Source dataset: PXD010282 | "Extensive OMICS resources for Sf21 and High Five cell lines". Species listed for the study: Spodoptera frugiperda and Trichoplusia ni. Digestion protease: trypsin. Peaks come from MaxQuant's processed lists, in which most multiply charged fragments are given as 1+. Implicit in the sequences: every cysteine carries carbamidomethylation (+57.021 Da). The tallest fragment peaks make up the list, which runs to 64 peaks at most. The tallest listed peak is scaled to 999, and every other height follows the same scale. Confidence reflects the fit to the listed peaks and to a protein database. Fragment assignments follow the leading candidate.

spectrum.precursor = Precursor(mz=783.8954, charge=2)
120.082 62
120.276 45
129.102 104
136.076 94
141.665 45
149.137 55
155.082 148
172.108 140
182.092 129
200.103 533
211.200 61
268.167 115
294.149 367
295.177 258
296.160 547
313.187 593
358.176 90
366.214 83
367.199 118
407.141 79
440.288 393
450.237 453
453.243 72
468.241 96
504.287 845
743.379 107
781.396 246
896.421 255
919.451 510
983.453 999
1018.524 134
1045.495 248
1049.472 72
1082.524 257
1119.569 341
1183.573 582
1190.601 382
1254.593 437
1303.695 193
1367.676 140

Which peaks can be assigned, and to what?
129.102	y1-H2O
136.076	imm Y
172.108	a2
182.092	b2-H2O
200.103	b2
294.149	y2
295.177	b3-H2O
296.160	b3-NH3
313.187	b3
366.214	b4-H2O
367.199	b4-NH3
440.288	y4-CH4SO
468.241	b5-NH3
504.287	y4
781.396	y6
896.421	y7
919.451	y8-CH4SO
983.453	y8
1018.524	y9-CH4SO
1045.495	b10-H2O
1082.524	y9
1119.569	y10-CH4SO
1183.573	y10
1190.601	y11-CH4SO
1254.593	y11
1303.695	y12-CH4SO
1367.676	y12

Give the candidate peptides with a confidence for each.
QALATVSDYNPLM(ox)K (almost certain)

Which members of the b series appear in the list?
b2 and b3.

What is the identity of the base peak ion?
The identity of the m/z 983.453 peak is y8: the last 8 residues (SDYNPLMK), charge 1+.

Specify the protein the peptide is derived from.
Dynein heavy chain, cytoplasmic (LOC118274050, A0A9R0EEP0, Spodoptera frugiperda), residues 323 to 336; it is shared, with other genes numbering 2.

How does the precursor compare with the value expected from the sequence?
The m/z should be 783.8952 in theory, so the error is +0.2 ppm.